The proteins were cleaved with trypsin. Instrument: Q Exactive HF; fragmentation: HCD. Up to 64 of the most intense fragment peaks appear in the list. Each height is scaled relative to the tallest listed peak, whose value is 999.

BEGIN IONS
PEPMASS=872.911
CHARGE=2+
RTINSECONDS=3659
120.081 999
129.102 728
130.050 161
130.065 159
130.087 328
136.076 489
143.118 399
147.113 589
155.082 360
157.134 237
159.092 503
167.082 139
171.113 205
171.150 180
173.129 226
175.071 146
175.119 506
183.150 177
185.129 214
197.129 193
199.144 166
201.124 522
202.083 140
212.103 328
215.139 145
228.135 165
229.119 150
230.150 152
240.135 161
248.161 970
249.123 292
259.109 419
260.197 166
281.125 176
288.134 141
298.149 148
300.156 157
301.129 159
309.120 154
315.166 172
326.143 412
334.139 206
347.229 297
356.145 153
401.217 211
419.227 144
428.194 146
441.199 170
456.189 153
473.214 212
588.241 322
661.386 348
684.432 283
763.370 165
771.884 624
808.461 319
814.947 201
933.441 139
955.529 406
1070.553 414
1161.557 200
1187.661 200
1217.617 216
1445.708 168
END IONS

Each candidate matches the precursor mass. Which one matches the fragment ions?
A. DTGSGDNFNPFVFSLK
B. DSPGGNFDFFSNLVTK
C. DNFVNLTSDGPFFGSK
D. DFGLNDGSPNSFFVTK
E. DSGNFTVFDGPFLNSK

B

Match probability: 0.99
Interpreted peaks: 120.08 [Imm-F] | 248.16 [y2] | 129.10 [y1-H2O] | 771.88 [y14^2] | 147.11 [y1] | 1070.55 [y9] | 955.53 [y8] | 661.39 [y6] | 212.10 [PGG internal] | 130.09 [y1-NH3] | 588.24 [PGGNFD internal] | 808.46 [y7] | 347.23 [y3] | 1217.62 [y10] | 473.21 [PGGNF internal] | 315.17 [SNL internal] | 1445.71 [y13] | 763.37 [y14-NH3^2] | 230.15 [y2-H2O] | 175.07 [a2]